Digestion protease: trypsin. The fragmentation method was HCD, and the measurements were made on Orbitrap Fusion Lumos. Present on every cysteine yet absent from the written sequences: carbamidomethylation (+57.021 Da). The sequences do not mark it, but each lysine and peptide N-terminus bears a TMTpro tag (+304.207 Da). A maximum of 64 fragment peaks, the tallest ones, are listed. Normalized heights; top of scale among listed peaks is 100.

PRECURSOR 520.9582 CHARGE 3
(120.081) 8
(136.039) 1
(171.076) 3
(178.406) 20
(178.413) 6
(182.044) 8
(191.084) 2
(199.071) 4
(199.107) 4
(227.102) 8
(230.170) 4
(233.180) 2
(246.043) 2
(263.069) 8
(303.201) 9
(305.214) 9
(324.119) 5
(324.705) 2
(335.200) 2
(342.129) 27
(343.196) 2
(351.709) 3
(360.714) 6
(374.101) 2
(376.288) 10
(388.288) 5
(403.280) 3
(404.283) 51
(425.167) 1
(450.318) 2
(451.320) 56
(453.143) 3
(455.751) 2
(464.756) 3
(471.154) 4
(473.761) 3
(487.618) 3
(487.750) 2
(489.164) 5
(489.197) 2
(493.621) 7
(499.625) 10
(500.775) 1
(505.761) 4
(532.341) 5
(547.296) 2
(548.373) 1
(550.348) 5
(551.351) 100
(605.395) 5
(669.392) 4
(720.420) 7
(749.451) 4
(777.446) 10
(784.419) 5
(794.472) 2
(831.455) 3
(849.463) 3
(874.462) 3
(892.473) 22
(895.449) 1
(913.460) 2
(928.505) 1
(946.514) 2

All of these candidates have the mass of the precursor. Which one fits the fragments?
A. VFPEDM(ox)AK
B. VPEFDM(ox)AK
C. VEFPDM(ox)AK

Answer: A (VFPEDM(ox)AK).

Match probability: 0.99
Peak labels: imm. F at 120.081, int(PE-CO) at 199.107, int(PE) at 227.102, int(DM(ox)) at 263.069, y3-CH4SO²⁺ at 303.201, intact tag at 305.214, int(PED-H2O) at 324.119, y3²⁺ at 335.200, int(PED) at 342.129, a1 at 376.288, b1 at 404.283, y1 at 451.320, y6-CH4SO²⁺ at 473.761, int(PEDM(ox)) at 489.164, int(FPED) at 489.197, p-CH4SO³⁺ at 499.625, y6²⁺ at 505.761, b2 at 551.351, y3-CH4SO at 605.395, y3 at 669.392, y4-CH4SO at 720.420, a4 at 749.451, b4 at 777.446, y4 at 784.419, y5-CH4SO at 849.463, b5-H2O at 874.462, b5 at 892.473, y5-H2O at 895.449, y5 at 913.460, y6-CH4SO at 946.514